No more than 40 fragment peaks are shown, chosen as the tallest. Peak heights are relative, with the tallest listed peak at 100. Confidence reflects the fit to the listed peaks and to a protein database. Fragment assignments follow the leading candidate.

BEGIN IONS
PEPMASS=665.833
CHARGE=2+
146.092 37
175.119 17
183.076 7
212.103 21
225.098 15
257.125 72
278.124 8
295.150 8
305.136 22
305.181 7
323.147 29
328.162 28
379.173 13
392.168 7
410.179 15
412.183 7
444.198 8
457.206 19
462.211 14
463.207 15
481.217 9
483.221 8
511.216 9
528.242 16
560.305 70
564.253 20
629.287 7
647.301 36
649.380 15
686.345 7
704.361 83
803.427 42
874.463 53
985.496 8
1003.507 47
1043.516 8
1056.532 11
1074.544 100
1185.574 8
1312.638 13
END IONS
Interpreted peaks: 1074.544 (y_12) | 704.361 (y_8) | 257.125 (b_2) | 560.305 (y_6) | 874.463 (y_10) | 1003.507 (y_11) | 803.427 (y_9) | 328.162 (b_3) | 457.206 (b_4) | 528.242 (b_5) | 1056.532 (y_12-H2O) | 511.216 (b_5-NH3) | 1185.574 (y_13-NH3) | 985.496 (y_11-H2O) | 686.345 (y_8-H2O) | 305.181 (y_3)
Match: [Carbamidomethyl]-AQAEAVGSPGTSAK, probability 0.70
Measured neutral mass: 1329.651 Da

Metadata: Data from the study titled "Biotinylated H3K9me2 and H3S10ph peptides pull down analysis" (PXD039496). Source species: Mus musculus. The proteins had been digested by trypsin. Instrument for these spectra: Orbitrap Fusion Lumos. Charge deconvolution was applied to those fragments whose charge was readable.